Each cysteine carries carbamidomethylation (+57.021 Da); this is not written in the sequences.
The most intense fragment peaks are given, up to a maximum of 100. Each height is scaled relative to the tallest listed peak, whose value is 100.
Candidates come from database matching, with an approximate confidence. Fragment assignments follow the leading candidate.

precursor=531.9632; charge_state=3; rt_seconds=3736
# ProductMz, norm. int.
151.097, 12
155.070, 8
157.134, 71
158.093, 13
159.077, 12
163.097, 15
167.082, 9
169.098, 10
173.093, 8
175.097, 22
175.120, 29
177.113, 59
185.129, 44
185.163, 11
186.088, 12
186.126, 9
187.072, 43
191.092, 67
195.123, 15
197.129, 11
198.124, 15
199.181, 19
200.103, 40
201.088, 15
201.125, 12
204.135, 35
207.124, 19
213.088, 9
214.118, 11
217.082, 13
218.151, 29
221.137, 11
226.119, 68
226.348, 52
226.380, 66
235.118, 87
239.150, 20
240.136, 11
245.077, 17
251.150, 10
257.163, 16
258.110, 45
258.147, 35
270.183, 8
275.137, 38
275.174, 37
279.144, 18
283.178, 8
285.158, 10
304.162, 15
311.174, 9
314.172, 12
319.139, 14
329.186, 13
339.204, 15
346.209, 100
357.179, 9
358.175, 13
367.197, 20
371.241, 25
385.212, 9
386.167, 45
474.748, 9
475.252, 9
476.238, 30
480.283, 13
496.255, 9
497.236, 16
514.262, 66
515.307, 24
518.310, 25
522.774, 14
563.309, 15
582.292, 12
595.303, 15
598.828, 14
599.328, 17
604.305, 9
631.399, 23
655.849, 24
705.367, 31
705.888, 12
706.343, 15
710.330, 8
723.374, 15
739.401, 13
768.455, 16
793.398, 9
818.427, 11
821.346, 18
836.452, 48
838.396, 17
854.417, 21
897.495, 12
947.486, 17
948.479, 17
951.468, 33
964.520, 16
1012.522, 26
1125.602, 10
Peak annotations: y1 at 175.120, y3 at 371.241, y3(2+) at 186.126, y4 at 518.310, y5 at 631.399, y6 at 768.455, y7 at 897.495, y8 at 1012.522, y9 at 1125.602, y9(2+) at 563.309, y10(2+) at 598.828, y11(2+) at 655.849, b2 at 185.129, y1-NH3 at 158.093, y2-NH3 at 257.163, a2 at 157.134, y10(2+)+i at 599.328
Candidate sequences:
* ALVNALDEHLFPVR 99%
Modifications: none | Formula: C73H116N20O20 | Theoretical neutral mass: 1592.8675 Da | Precursor mass error: +0.2 ppm | Intensity explained: 17% | Cleavages seen: 11 of 13 | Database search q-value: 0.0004 | Protein match: Dedicator of cytokinesis protein 7 (DOCK7, Q96N67) | Protein positions: 742-755 | Protein's organism: Homo sapiens | Cleavage: one end was not made by the enzyme

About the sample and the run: The sample material stems from Homo sapiens. The study tests whether a molecular glue-based PROTAC (CV2a), linking a 14-3-3/ERα stabilizer to a VHL ligand, stabilizes the 14-3-3/ERα complex in cells. MCF7 cells were treated with vehicle (DMSO) or 10 µM CV2a for 6 or 24 h, and endogenous 14-3-3 was immunoprecipitated and its interactors were profiled by label-free LC-MS/MS. The sample: strain: MCF7; material: cells; extract: pan-14-3-3 immunoprecipitation. Digestion of the proteins employed trypsin. MS instrument: Orbitrap Exploris 480 | fragmentation: HCD.